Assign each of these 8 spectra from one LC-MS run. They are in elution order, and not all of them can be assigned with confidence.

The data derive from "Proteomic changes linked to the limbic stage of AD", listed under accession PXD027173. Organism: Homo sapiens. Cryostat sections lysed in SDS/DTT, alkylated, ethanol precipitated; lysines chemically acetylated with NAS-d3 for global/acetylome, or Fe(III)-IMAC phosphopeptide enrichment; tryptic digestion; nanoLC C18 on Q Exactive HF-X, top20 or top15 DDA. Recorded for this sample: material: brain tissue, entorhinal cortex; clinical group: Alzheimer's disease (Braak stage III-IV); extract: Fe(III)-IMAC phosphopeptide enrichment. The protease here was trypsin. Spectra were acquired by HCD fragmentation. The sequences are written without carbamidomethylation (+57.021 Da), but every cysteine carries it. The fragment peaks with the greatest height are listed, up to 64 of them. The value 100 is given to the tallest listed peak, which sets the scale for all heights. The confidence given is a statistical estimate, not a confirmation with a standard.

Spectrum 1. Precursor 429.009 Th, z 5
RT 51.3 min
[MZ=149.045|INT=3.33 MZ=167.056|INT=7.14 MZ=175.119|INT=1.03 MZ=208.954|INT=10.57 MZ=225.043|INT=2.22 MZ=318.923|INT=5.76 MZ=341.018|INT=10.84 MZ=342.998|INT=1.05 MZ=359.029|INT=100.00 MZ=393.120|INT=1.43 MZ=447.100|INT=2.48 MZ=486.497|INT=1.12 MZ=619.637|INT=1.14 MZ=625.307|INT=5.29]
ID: no peptide assigned

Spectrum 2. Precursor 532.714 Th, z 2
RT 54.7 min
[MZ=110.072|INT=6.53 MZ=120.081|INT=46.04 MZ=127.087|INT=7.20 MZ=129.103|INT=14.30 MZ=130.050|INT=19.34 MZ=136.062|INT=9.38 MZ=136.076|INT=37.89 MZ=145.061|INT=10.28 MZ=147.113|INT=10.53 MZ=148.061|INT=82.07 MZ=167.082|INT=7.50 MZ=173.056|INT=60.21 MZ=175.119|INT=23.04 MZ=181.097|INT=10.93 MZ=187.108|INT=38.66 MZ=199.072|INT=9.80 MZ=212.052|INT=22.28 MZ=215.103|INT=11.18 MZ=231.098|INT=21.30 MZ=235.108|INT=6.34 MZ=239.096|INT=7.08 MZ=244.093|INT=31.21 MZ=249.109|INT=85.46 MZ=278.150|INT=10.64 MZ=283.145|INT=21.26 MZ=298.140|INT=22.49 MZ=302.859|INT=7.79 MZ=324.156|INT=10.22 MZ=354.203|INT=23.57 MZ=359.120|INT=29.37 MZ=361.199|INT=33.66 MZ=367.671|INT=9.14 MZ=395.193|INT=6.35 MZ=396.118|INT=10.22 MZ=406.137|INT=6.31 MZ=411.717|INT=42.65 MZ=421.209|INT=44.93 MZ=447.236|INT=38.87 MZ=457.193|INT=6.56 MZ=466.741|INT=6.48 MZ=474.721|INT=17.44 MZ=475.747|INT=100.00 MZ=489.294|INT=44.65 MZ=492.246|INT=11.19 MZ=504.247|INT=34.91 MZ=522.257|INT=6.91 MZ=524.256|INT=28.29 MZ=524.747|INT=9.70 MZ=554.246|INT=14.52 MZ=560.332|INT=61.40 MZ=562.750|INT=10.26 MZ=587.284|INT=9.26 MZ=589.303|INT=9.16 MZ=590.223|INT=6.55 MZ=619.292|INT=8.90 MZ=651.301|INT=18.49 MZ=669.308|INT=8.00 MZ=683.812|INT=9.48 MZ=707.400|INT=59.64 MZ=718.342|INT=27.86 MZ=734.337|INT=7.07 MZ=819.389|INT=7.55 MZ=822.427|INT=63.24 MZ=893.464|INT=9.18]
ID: DVT(+79.97)PPPETE, very strong
Modifications: phosphorylation on T3
Theoretical neutral mass: 1063.4111 Da
Organism: Homo sapiens
Residues the ladder does not order: D1-V2, P6-E7
Peak assignments: y2 249.109 | y1 148.061 | internal-PPPE 421.209 | a2 187.108 | b7-H3PO4 718.342 | b3-H3PO4 298.140 | y2-H2O 231.098 | y1-H2O 130.050 | y6-H2O 651.301 | y5-H2O 554.246 | b5-H3PO4 492.246 | b2 215.103 | internal-PPE 324.156 | b3 396.118 | b6-H3PO4 589.303 | y6 669.308 | b8-H3PO4 819.389 | internal-PPPET 522.257 | y4-H2O 457.193 | b5 590.223 | b4-H3PO4 395.193

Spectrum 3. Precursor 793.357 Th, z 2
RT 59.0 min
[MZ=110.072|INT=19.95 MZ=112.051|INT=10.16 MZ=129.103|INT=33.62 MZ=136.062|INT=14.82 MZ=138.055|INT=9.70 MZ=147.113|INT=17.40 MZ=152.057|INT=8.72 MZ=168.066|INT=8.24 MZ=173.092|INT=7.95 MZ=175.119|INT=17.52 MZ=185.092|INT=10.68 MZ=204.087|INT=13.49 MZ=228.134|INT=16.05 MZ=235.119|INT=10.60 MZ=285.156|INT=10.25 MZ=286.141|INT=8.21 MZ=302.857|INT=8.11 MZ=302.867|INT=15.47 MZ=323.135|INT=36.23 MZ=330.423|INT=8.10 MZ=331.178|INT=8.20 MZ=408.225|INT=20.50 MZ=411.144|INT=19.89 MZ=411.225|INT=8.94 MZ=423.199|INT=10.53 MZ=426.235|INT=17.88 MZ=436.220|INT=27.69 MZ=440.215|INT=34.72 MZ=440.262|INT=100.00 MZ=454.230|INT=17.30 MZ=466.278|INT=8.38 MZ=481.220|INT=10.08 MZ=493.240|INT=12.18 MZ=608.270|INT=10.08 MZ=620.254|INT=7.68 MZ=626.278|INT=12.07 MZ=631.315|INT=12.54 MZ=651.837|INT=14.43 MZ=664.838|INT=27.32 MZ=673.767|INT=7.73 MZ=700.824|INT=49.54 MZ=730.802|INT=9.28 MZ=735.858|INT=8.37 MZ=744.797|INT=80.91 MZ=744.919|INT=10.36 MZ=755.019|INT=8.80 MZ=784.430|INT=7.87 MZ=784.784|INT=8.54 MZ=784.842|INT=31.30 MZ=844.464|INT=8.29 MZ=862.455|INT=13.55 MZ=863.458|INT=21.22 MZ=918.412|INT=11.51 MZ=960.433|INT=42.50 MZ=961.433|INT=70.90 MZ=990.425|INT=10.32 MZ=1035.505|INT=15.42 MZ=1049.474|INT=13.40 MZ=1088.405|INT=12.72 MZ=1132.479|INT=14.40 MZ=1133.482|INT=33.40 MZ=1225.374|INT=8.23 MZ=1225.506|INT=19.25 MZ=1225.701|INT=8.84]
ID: EGPGLGDPAGGGT(+79.97)PPAR, moderate
Peak assignments: y4 440.262 | y10 960.433 | b4-H2O 323.135 | internal-PGLGD 440.215 | precursor-NH3(2+) 784.842 | b5-H2O 436.220 | a5 426.235 | y1 175.119 | b5 454.230 | internal-GLG 228.134 | y12 1132.479 | y10-H3PO4 862.455 | b6-H2O 493.240 | b7 626.278 | b7-H2O 608.270 | internal-LGD 286.141

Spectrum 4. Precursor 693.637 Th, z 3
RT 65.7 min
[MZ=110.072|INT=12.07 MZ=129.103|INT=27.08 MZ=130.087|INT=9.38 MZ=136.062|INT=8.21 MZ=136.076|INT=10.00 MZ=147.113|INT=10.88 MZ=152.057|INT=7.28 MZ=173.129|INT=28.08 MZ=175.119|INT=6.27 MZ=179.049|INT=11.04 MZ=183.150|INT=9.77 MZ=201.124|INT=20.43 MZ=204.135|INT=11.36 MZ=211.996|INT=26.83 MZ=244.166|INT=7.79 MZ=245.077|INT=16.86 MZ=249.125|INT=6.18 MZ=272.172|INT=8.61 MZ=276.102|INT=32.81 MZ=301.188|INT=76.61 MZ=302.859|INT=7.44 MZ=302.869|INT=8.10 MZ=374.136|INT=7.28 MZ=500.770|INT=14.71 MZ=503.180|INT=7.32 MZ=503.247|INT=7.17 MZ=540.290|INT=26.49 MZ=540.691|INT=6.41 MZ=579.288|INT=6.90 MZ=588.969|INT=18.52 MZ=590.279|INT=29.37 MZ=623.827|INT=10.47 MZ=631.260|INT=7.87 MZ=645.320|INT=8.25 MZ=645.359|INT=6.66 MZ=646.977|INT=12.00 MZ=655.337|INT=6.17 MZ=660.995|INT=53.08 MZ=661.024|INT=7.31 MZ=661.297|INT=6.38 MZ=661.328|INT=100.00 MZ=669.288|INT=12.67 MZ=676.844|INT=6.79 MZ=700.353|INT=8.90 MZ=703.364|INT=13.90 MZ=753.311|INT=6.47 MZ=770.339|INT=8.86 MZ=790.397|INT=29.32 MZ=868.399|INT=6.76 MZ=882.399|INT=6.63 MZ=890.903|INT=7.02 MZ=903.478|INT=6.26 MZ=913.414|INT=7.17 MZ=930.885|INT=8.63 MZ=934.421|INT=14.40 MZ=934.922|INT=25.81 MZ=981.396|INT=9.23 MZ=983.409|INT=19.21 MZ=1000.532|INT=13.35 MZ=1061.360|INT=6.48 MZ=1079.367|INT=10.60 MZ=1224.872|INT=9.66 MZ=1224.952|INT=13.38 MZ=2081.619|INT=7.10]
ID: ISEDS(+79.97)N(+0.98)HGSAPLSLSSDPGK, strong
Modifications: phosphorylation on S5 and deamidation on N6
Theoretical neutral mass: 2077.8841 Da
Organism: Homo sapiens
Residues the ladder does not order: E3-N6, H7-A10, S16-D17
Peak assignments: y3 301.188 | y6 590.279 | y8 790.397 | a2 173.129 | y1-H2O 129.103 | y19-H3PO4(2+) 13C 934.922 | b2 201.124 | y19(2+) 983.409 | y10(2+) 500.770 | y19-H3PO4(2+) 934.421 | y7 703.364 | y10 1000.532 | H immonium 110.072 | y2 204.135 | y1 147.113 | b10 1079.367 | y1-NH3 130.087 | b10-H3PO4 981.396 | y18-H2O(2+) 930.885 | y5 503.247 | y18-H3PO4(2+) 890.903 | y14(2+) 676.844 | b10-H2O 1061.360 | y9 903.478

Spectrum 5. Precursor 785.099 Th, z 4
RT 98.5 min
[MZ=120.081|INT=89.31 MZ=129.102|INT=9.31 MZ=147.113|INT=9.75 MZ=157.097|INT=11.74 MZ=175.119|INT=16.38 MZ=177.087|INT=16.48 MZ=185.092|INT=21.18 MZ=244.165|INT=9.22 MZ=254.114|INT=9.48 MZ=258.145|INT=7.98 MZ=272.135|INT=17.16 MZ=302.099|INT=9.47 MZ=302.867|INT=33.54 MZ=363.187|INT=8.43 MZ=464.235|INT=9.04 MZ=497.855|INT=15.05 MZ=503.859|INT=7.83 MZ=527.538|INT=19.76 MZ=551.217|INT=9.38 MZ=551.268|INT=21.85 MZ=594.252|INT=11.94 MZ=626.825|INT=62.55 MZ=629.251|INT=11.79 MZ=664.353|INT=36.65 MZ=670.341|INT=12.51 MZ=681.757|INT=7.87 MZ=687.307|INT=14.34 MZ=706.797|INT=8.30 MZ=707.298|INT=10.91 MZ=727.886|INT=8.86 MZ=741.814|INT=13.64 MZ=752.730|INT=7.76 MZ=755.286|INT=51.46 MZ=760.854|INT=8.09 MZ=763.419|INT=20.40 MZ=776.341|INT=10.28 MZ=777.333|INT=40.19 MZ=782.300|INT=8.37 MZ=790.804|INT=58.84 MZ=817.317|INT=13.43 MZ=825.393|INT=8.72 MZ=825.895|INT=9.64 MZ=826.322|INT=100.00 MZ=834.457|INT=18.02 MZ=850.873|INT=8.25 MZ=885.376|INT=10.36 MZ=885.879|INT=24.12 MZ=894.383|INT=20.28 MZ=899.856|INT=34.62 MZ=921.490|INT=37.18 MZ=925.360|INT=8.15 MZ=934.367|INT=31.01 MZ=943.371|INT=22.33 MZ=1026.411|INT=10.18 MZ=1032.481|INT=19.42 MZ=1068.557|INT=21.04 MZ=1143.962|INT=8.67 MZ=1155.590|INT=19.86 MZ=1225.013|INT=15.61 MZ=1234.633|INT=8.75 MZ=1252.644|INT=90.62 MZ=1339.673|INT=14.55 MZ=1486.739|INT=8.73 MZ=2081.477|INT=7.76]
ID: RN(+0.98)GS(+79.97)ETHTGNTGSEAAFSPSFSAVISTSEK, strong
Modifications: deamidation on N2 and phosphorylation on S4
Theoretical neutral mass: 3136.3622 Da
Organism: Homo sapiens
Residues the ladder does not order: R1-N2, G3-E14, S28-E29
Peak assignments: b16(2+) 826.322 | y12 1252.644 | F immonium 120.081 | y12(2+) 626.825 | b15(2+) 790.804 | b14(2+) 755.286 | b16-H3PO4(2+) 777.333 | y9 921.490 | y6 664.353 | b17(2+) 899.856 | b18-H2O(2+) 934.367 | b18(2+) 943.371 | y5 551.268 | internal-SP 185.092 | y10 1068.557 | y7 763.419 | b18-H3PO4(2+) 894.383 | y11 1155.590 | b15(3+) 527.538 | y8 834.457 | b2 272.135 | y13 1339.673 | b15-H3PO4(2+) 741.814 | b16-H2O(2+) 817.317 | y13(2+) 670.341 | b18(3+) 629.251 | internal-SP-CO 157.097 | b20-H2O(2+) 1026.411 | y1 147.113 | b16(3+) 551.217 | y1-H2O 129.102 | y4 464.235 | y12-H2O 1234.633 | y14 1486.739 | y3 363.187 | b17-H3PO4(2+) 850.873 | y2-H2O 258.145 | b13-H2O(2+) 681.757 | b14(3+) 503.859

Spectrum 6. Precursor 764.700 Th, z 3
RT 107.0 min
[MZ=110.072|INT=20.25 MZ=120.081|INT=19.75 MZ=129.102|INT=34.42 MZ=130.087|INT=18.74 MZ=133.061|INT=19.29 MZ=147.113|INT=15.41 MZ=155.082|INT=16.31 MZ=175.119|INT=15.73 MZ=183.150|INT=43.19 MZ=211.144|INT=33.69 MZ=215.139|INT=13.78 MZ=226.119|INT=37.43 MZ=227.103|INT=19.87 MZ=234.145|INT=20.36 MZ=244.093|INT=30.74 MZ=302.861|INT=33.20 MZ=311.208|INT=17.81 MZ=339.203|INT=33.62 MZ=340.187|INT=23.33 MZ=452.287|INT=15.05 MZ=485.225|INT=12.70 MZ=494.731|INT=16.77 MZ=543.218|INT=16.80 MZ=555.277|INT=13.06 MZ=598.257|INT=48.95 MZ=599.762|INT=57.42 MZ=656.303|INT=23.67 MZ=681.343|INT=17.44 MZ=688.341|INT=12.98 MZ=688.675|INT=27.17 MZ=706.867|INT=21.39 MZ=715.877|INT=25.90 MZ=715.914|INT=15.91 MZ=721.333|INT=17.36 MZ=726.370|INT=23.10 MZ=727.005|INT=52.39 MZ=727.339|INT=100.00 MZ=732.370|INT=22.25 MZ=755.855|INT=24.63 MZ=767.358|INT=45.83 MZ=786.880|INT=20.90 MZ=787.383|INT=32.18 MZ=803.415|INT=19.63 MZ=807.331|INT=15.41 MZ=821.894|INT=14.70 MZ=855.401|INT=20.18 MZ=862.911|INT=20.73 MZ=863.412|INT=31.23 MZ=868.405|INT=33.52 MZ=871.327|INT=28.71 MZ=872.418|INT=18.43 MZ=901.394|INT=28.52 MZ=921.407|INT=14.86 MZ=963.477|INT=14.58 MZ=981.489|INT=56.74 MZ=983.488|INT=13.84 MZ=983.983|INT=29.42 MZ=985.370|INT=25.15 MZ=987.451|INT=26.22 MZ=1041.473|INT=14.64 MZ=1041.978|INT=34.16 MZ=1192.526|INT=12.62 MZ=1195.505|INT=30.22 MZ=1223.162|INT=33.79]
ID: LPGAITS(+79.97)PDEHILTPDSSFSK, strong or LPGAIT(+79.97)SPDEHILTPDSSFSK, very weak
The site of the modification is ambiguous.
Modifications: phosphorylation on S7
Theoretical neutral mass: 2291.0723 Da
Organism: Homo sapiens
Residues the ladder does not order: G3-A4, T6-S7, P8-H11, P15-D16, S17-F19
Peak assignments, taking the likeliest candidate: y20(3+) 13C 727.339 | b11(2+) 599.762 | y9 981.489 | y20(3+) 727.005 | y7 767.358 | a2 183.150 | internal-PGA 226.119 | y1-H2O 129.102 | y19(2+) 13C 1041.978 | b2 211.144 | b4 339.203 | y8 868.405 | y14(2+) 13C 787.383 | b12(2+) 656.303 | y14(2+) 786.880 | y2 234.145 | H immonium 110.072 | F immonium 120.081 | y1-NH3 130.087 | a4 311.208 | y1 147.113 | b5 452.287 | y19(2+) 1041.473 | b10-H3PO4 963.477 | y5 555.277

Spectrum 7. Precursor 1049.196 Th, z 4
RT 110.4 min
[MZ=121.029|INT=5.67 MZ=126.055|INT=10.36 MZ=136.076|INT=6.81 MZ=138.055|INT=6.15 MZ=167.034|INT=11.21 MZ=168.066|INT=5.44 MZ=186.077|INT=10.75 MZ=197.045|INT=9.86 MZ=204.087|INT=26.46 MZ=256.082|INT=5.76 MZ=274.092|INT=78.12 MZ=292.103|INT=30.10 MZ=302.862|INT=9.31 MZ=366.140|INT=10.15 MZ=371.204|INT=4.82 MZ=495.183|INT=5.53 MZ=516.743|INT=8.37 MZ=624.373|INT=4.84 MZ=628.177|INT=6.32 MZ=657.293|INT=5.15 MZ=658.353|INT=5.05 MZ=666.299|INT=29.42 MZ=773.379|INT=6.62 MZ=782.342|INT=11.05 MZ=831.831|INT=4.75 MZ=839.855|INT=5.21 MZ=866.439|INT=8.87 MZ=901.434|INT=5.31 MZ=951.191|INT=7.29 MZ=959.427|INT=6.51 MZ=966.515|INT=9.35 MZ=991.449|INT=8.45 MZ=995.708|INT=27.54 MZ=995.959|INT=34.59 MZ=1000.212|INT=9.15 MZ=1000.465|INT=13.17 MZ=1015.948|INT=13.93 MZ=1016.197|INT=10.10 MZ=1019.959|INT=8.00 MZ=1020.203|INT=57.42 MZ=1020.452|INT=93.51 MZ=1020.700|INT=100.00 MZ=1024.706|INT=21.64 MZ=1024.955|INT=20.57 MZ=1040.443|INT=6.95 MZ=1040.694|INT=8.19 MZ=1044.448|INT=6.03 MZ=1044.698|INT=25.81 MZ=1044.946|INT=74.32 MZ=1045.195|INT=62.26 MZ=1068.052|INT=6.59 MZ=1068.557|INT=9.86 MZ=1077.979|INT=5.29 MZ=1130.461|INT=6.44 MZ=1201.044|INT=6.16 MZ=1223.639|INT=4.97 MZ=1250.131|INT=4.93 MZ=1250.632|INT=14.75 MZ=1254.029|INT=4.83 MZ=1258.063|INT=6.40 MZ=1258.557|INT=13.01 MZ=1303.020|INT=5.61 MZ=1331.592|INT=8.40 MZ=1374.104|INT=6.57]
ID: QSPDHPT(+79.97)VGAGVLHITEN(+0.98)GPTEVDYS(+79.97)PSDMQDSSLSHK, weak or QS(+79.97)PDHPTVGAGVLHITENGPTEVDYS(+79.97)PSDMQDSSLSHK isolated at M+1, very weak
Organism: Homo sapiens
Peak assignments, taking the likeliest candidate: precursor-NH3(4+) 1044.946 | precursor-NH3(4+) 13C 1045.195 | y12(2+) 666.299 | precursor-H2O(4+) 1044.698 | precursor-H3PO4(4+) 1024.706 | precursor-H3PO4(4+) 13C 1024.955 | b24-NH3(2+) 1258.557 | y14-H3PO4(2+) 782.342 | y12 1331.592 | y9(2+) 516.743 | Y immonium 136.076 | y7 773.379 | b18-NH3(2+) 959.427 | y20(2+) 1130.461 | b24-H2O(2+) 1258.063 | b23-NH3(2+) 1201.044 | y23(2+) 1303.020 | y8 901.434 | y15-H3PO4(2+) 839.855 | y12-H2O(2+) 657.293 | y6 658.353 | y23-H3PO4(2+) 1254.029 | y3 371.204

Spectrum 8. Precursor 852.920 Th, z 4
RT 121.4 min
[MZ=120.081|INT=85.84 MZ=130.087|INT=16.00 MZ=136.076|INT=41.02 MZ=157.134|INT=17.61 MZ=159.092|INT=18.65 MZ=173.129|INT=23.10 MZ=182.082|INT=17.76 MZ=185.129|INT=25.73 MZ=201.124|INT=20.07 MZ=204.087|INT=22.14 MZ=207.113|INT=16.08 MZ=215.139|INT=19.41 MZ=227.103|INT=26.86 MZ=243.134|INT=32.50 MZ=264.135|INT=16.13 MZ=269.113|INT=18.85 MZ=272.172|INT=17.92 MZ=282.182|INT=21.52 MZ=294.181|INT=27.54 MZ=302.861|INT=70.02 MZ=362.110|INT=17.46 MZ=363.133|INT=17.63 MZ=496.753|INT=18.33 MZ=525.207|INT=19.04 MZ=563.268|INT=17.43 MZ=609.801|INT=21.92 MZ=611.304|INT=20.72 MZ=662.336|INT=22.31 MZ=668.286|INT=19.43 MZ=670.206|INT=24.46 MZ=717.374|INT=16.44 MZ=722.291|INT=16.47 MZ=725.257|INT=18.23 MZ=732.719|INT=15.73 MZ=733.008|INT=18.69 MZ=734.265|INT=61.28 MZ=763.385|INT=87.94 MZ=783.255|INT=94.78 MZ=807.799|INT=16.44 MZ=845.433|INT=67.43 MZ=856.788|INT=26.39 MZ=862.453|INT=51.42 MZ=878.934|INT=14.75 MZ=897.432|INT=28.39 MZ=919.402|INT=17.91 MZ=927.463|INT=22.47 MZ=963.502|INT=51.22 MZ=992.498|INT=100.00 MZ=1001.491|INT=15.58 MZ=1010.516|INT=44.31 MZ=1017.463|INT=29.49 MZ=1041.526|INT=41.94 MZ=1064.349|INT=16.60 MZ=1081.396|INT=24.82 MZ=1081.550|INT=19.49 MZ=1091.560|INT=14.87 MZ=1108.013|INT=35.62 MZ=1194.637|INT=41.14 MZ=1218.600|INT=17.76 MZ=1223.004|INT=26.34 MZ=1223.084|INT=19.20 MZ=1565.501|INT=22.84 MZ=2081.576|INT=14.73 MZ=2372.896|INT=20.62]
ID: ALPLAAEETANLPPS(+79.97)PPPSPASEQTVTVEEASK, strong
Modifications: phosphorylation on S15
Theoretical neutral mass: 3407.6385 Da
Organism: Homo sapiens
Residues the ladder does not order: A1-L2, L4-N11, P13-S15, P17-E23, E29-K33
Peak assignments: y7 763.385 | y8-NH3 845.433 | y8 862.453 | y9 963.502 | b12 1194.637 | y21(2+) 1108.013 | b2 185.129 | y18(2+) 927.463 | y6 662.336 | b3 282.182 | internal-PLAAEE 611.304 | b11 1081.550 | a2 157.134 | internal-PPS(+79.97) 362.110 | y5 563.268 | y1-NH3 130.087 | y10 1091.560 | y17(2+) 878.934